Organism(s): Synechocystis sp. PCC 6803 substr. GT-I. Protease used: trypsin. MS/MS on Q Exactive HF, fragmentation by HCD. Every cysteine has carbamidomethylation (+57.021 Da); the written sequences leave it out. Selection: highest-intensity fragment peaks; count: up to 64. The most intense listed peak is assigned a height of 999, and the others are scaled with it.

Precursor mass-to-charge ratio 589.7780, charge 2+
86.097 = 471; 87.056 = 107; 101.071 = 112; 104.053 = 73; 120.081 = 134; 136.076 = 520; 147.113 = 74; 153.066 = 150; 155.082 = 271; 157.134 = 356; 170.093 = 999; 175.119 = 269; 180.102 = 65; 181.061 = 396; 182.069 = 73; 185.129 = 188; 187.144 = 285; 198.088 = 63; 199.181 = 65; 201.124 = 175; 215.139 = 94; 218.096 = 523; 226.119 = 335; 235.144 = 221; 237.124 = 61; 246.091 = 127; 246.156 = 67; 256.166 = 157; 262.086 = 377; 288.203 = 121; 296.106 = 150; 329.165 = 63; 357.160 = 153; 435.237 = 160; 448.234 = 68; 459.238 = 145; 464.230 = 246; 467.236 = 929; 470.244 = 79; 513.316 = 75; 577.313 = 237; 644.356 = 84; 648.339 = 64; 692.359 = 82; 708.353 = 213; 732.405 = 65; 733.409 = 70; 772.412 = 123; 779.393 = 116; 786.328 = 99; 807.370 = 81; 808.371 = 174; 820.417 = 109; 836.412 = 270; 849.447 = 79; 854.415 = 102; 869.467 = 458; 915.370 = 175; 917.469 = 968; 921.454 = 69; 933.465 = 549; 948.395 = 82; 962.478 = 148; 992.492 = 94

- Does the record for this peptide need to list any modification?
  Yes. Modification(s): oxidation on M9.

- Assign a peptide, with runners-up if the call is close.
  NMPGAMIAM(+15.99)AR
Match confidence: 98%
Also possible: none in contention

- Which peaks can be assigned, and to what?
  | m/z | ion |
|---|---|
| 467.236 | y9²⁺ |
| 933.465 | y9 |
| 218.096 | a2 |
| 86.097 | imm. L/I |
| 869.467 | y9-CH4SO |
| 226.119 | internal PGA |
| 836.412 | y8 |
| 175.119 | y1 |
| 464.230 | y4 |
| 577.313 | y5 |
| 708.353 | y6 |
| 435.237 | y9-CH4SO²⁺ |
| 357.160 | internal MPGA |
| 246.091 | b2 |
| 772.412 | y8-CH4SO |
| 779.393 | y7 |
| 87.056 | a1 |
| 644.356 | y6-CH4SO |
| 470.244 | internal PGAMI |
| 513.316 | y5-CH4SO |
| 104.053 | imm. M |
| 246.156 | y2 |

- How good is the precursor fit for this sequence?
  The error is +0.7 ppm, given a calculated m/z of 589.7776.

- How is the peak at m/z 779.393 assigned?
  Peak m/z 779.393 -> y7: the last 7 residues (AMIAMAR), charge 1+.

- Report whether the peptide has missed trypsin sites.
  Zero missed sites.

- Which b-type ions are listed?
  b2.